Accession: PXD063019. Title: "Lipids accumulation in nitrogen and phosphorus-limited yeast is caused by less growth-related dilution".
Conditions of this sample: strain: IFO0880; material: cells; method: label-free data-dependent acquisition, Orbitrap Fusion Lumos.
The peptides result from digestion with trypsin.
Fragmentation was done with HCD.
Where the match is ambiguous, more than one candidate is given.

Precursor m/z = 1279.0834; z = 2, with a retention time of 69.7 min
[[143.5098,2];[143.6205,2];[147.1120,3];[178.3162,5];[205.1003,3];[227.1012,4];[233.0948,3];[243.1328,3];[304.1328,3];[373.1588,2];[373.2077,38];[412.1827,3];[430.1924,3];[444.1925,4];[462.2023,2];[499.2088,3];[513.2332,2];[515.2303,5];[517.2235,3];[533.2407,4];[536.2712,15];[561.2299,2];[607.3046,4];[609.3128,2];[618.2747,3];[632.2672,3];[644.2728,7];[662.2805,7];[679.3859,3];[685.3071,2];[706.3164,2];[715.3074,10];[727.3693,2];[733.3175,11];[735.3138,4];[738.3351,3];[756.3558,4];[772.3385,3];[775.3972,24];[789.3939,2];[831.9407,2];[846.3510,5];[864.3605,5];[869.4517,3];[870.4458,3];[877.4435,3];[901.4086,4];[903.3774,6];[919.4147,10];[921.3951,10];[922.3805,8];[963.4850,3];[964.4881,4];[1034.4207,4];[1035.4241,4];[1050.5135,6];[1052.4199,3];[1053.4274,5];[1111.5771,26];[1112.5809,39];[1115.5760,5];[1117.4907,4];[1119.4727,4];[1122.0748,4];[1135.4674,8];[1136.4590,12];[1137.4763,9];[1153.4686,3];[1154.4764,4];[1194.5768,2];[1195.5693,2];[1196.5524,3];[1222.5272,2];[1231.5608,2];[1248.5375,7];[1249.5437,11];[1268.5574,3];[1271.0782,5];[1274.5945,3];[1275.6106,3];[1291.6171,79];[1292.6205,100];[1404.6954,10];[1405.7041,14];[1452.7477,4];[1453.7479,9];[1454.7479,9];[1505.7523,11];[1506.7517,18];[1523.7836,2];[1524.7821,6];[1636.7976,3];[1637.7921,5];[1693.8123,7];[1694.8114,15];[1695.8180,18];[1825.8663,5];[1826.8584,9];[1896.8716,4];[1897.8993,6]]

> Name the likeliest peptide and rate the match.
1) TMASAAEAMGMTLPGSSSTPAAYPEK - confident

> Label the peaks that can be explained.
147.1120 → y1
373.2077 → y3
536.2712 → y4
607.3046 → y5
775.3972 → y7
963.4850 → y9
1050.5135 → y10
1194.5768 → y12
1291.6171 → y13
1404.6954 → y14
1505.7523 → y15
1636.7976 → y16
1693.8123 → y17
233.0948 → b2
304.1328 → b3
462.2023 → b5
533.2407 → b6
662.2805 → b7
733.3175 → b8
864.3605 → b9
1052.4199 → b11
1153.4686 → b12
1274.5945 → y13-NH3
373.1588 → b4-H2O
444.1925 → b5-H2O
515.2303 → b6-H2O
644.2728 → b7-H2O
715.3074 → b8-H2O
846.3510 → b9-H2O
903.3774 → b10-H2O
1034.4207 → b11-H2O
1135.4674 → b12-H2O
1248.5375 → b13-H2O
205.1003 → a2
227.1012 → PE internal
517.2235 → PGSSST internal
1035.4241 → b11-H2O 13C
1154.4764 → b12 13C
1292.6205 → y13 13C
1405.7041 → y14 13C
1506.7517 → y15 13C
1637.7921 → y16 13C

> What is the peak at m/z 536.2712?
m/z 536.2712 is due to y4, that is, the last 4 residues (YPEK), charge 1+.

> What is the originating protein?
dihydroxy-acid dehydratase (RHTO0S_01e00188g, A0A061AD56, Rhodotorula toruloides), residues 248 to 273 (not unique: other genes encoding it, 3).

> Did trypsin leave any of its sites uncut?
There are none.

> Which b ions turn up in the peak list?
b2, b3, b5, b6, b7, b8, b9, b11 and b12.